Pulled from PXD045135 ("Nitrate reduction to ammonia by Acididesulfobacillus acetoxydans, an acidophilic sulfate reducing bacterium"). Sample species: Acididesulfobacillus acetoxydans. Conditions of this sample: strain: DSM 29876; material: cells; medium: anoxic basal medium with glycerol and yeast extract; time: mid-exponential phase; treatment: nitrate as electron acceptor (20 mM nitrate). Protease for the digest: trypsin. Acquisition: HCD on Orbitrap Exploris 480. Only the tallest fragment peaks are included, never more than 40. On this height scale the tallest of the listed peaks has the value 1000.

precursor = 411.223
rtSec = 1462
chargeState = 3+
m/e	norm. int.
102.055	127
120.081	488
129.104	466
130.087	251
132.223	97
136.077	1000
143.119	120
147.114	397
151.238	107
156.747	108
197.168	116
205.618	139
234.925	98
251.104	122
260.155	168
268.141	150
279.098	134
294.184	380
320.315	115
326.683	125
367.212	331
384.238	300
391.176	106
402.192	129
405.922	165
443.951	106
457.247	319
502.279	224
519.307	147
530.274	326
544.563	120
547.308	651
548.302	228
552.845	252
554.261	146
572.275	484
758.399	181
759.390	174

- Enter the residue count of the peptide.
  9 amino acid residues.

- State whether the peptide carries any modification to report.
  No, nothing to report.

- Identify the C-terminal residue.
  Lysine (K)

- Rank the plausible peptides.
  QRVYLDYFK (confidence 0.99)

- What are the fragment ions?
  120.081 imm. F | 129.104 y1-H2O | 130.087 y1-NH3 | 136.077 imm. Y | 147.114 y1 | 251.104 internal DY-CO | 268.141 b2-NH3 | 279.098 internal DY | 294.184 y2 | 367.212 b3-NH3 | 384.238 b3 | 457.247 y3 | 519.307 a4 | 530.274 b4-NH3 | 547.308 b4 | 554.261 y4-H2O | 572.275 y4

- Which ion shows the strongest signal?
  The ion imm. Y accounts for m/z 136.077: the immonium ion of tyrosine.